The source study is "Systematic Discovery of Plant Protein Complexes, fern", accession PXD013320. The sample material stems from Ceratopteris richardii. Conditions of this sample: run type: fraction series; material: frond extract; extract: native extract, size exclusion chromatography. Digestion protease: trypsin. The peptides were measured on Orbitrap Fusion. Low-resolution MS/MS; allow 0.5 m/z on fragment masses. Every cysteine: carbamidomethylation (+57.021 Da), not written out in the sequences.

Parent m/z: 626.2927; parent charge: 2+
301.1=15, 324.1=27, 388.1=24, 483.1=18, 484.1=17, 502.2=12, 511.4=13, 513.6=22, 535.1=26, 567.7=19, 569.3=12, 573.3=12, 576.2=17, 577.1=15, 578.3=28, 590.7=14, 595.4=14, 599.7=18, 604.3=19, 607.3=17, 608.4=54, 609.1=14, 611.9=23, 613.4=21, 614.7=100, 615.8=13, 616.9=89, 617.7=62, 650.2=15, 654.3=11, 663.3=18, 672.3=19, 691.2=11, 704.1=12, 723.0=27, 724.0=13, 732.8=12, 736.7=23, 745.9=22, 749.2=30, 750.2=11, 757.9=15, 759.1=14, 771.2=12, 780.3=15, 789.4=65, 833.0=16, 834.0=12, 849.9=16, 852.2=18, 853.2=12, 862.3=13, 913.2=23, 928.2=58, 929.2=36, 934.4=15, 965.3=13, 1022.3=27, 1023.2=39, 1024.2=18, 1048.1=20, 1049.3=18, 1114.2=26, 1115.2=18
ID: HWGIFEYDGK
Conf.: 90%
Monoisotopic mass: 1250.5720 Da
Precursor error: -0.9 ppm
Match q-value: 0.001
Neutral mass: 1250.571 Da
Residues the ladder does not order: G3-I4, F5-D8, G9-K10
Annotated peaks: 757.9: y6, 928.2: y8, 1114.2: y9, 324.1: b2, 1048.1: b8, 616.9: parent-H2O++, 929.2: y8 13C, 1115.2: y9 13C